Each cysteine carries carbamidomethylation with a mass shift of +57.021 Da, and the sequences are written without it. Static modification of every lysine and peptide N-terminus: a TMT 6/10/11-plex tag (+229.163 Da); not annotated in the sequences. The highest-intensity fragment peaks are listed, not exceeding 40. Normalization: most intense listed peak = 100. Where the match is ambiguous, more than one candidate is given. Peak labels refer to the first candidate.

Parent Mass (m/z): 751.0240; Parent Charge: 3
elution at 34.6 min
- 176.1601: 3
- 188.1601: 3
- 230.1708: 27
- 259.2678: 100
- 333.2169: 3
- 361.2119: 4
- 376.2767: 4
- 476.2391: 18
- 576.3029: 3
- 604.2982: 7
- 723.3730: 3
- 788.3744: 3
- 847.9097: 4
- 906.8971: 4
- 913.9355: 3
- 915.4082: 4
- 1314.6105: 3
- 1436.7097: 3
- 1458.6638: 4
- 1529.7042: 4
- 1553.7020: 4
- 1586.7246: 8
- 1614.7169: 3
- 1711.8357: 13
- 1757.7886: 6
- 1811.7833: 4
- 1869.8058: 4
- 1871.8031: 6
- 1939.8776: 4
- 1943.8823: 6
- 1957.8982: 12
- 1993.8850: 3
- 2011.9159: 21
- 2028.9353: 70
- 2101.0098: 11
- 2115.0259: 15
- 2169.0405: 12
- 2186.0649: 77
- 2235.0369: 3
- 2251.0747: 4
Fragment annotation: none made
Sequence: not identified

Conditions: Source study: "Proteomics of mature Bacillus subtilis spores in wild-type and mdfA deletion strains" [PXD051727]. Species of origin: Bacillus subtilis PY79. The sample: strain: PY79; material: mature spores; extract: high pH reversed-phase peptide fraction; fraction: 4. Peptides were produced with trypsin as the protease. Recorded on Orbitrap Fusion.